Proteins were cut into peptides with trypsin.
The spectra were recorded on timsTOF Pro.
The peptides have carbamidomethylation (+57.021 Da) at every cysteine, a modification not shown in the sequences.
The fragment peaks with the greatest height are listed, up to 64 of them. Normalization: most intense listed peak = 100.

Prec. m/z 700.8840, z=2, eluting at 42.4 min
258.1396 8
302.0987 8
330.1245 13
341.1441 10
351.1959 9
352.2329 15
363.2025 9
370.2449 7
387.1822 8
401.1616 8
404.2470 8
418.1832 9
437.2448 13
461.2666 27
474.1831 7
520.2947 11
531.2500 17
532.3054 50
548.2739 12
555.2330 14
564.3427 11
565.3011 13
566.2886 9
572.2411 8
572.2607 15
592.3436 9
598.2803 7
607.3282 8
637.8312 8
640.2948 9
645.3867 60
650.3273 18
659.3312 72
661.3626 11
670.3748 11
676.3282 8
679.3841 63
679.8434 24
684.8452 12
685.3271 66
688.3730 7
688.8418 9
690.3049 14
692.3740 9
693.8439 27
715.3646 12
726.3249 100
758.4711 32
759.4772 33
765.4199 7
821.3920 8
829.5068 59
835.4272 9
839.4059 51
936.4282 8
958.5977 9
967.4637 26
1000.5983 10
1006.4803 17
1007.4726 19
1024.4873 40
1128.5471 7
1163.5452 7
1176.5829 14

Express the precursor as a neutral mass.
The neutral mass is 1399.753 Da, from (m/z − 1.00728) × 2.

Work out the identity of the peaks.
645.3867: y7 | 829.5068: y9 | 532.3054: y6 | 758.4711: y8 | 461.2666: y5 | 572.2607: b5 | 555.2330: b5-NH3 | 330.1245: b3 | 1000.5983: y10 | 692.3740: parent-NH3(2+) | 401.1616: b4 | 258.1396: int(SGL) | 404.2470: y4

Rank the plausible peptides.
VDDAK[Carbamyl]ALIAGSGLK, 0.90

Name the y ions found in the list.
y4, y5, y6, y7, y8, y9 and y10.

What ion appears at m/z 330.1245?
The peak at m/z 330.1245 comes from b3, that is, the first 3 residues (VDD), charge 1+.

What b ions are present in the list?
b3, b4 and b5.